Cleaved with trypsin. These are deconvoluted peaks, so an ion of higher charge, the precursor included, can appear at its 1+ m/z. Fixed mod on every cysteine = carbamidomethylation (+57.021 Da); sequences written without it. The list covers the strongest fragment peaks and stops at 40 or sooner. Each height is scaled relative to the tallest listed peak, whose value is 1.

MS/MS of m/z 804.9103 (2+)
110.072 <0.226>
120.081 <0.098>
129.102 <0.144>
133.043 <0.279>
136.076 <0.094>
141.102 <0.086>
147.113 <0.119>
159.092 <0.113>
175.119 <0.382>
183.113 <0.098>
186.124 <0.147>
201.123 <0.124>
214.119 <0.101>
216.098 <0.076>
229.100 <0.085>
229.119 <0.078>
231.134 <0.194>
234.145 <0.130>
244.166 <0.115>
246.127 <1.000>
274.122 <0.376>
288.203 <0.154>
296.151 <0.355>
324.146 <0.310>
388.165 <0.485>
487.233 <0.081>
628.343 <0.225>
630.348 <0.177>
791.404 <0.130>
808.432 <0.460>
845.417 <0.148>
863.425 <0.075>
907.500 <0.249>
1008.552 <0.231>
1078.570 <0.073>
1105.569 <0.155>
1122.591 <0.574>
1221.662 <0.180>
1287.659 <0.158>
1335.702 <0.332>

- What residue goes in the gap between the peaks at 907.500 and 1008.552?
  Measured gap 101.052 versus residue mass 101.048: a match to threonine (T).

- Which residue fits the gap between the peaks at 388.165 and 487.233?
  The residue matching the gap of 99.068 is valine (V), residue mass 99.068.

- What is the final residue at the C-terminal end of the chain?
  It is arginine (R).

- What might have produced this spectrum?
  CINVNTVGTFNTIR (99%)

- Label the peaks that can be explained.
  120.081 -> imm. F; 133.043 -> a(1); 175.119 -> y(1); 183.113 -> internal-TV-H2O; 186.124 -> internal-NV-CO; 201.123 -> internal-TV; 214.119 -> internal-NV; 216.098 -> internal-NT; 246.127 -> a(2); 274.122 -> b(2); 288.203 -> y(2); 388.165 -> b(3); 487.233 -> b(4); 791.404 -> y(7)-NH3; 808.432 -> y(7); 907.500 -> y(8); 1008.552 -> y(9); 1105.569 -> y(10)-NH3; 1122.591 -> y(10); 1221.662 -> y(11); 1335.702 -> y(12)